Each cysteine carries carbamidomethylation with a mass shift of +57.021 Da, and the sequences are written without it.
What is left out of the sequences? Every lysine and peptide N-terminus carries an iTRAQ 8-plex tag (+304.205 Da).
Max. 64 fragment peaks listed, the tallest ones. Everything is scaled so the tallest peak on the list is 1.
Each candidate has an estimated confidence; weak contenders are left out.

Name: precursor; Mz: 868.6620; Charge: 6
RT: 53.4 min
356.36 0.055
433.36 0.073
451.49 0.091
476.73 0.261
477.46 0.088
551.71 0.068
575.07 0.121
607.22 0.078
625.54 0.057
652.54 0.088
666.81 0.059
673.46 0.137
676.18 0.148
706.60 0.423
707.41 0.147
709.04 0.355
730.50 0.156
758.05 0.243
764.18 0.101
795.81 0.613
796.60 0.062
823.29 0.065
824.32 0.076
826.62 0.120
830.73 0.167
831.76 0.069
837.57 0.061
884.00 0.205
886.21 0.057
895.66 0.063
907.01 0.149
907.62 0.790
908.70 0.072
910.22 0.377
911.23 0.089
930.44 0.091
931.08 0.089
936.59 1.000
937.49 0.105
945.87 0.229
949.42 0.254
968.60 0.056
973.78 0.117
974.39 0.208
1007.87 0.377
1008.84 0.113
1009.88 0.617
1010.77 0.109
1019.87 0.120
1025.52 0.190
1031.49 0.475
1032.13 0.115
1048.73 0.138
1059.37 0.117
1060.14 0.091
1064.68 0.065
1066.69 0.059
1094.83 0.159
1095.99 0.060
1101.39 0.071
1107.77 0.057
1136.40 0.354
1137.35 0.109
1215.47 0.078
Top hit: QSKPVTTPEEIAQVATISANGDKDIGNIISDAM(ox)KK, secure, 99%
Mods: oxidation on M33; Calculated monoisotopic mass: 5205.9148 Da; Backbone bonds with an ion: 15 of 34; Precursor neutral mass: 5205.928 Da; Order taken from the database: Q1-K3, P4-V5, P8-I11, I17-S18, A19-D24, I25-I28, S30-K34
Annotated peaks:
451.49: y1
652.54: y6++
709.04: y7++
907.62: y11++
907.01: y17+++
973.78: y19+++
476.73: b3++
575.07: b5++
625.54: b6++
676.18: b7++
910.22: b11++
945.87: b12++
1009.88: b13++
1059.37: b14++
1094.83: b15++

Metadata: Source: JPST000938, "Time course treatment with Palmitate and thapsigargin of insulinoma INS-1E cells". Sampled organism(s): Rattus rattus. Experimental condition: material: INS-1E insulinoma cells; strain: INS-1E. Cleavage enzyme: trypsin. Run on LTQ Orbitrap Velos, fragmented with CID. Expect fragment mass errors of up to 0.5 m/z.